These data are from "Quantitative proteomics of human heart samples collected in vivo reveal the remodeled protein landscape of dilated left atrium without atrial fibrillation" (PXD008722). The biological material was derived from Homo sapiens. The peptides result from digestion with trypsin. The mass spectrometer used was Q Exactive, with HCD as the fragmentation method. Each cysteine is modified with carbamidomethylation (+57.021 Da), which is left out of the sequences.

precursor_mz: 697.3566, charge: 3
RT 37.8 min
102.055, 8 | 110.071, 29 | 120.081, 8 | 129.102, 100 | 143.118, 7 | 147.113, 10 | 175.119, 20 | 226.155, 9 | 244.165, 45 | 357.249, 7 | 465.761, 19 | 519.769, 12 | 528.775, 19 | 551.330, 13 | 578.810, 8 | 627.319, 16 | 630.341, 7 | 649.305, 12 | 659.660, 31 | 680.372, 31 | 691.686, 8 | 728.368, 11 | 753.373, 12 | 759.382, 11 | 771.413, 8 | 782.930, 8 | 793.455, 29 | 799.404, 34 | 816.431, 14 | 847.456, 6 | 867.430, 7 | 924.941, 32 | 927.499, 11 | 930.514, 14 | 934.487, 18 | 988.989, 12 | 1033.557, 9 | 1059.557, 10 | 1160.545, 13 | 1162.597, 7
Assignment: LKN[Ammonia-loss]AYEESLEHLETFKR, probability 70%
Measured neutral mass: 2089.048 Da
Ions assigned:
102.055, 8 imm(E) | 110.071, 29 imm(H) | 120.081, 8 imm(F) | 129.102, 100 none | 143.118, 7 none | 147.113, 10 none | 175.119, 20 y1 | 226.155, 9 none | 244.165, 45 none | 357.249, 7 none | 465.761, 19 y7 2+ | 519.769, 12 none | 528.775, 19 none | 551.330, 13 y4 | 578.810, 8 none | 627.319, 16 none | 630.341, 7 y10 2+ | 649.305, 12 b11 2+ | 659.660, 31 y16 3+ | 680.372, 31 y5 | 691.686, 8 parent-NH3 3+ | 728.368, 11 none | 753.373, 12 none | 759.382, 11 y12 2+ | 771.413, 8 none | 782.930, 8 none | 793.455, 29 y6 | 799.404, 34 none | 816.431, 14 none | 847.456, 6 none | 867.430, 7 y14-H2O 2+ | 924.941, 32 y15 2+ | 927.499, 11 none | 930.514, 14 y7 | 934.487, 18 none | 988.989, 12 y16 2+ | 1033.557, 9 none | 1059.557, 10 y8 | 1160.545, 13 b10 | 1162.597, 7 none